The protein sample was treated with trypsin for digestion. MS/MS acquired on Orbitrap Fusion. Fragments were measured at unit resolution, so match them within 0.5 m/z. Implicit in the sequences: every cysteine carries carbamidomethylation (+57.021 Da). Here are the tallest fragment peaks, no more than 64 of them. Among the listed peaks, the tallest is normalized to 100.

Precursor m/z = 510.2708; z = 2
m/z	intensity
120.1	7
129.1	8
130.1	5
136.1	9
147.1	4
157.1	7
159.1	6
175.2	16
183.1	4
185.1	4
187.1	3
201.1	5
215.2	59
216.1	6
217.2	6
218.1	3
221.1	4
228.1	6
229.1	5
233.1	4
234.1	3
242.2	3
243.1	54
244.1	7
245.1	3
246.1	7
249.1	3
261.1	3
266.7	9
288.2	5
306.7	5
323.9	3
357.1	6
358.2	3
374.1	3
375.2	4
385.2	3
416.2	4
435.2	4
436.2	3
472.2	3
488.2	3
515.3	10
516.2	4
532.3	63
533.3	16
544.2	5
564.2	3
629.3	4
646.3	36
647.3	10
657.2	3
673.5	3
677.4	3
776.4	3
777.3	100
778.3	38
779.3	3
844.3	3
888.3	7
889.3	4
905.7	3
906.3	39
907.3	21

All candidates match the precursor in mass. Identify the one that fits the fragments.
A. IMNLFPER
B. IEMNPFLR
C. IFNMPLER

Answer: B, IEMNPFLR. Per candidate, the matched b and y ions number 4 for A, 12 for B and 4 for C.

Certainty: near certain, 99%
Annotation: 175.2 [y1], 288.2 [y2], 435.2 [y3], 532.3 [y4], 266.7 [y4^2], 646.3 [y5], 777.3 [y6], 906.3 [y7], 243.1 [b2], 374.1 [b3], 488.2 [b4], 157.1 [y1-H2O], 515.3 [y4-NH3], 629.3 [y5-NH3], 888.3 [y7-H2O], 215.2 [a2], 120.1 [imm. F], 516.2 [y4-NH3 13C], 533.3 [y4 13C], 647.3 [y5 13C], 778.3 [y6 13C], 907.3 [y7 13C]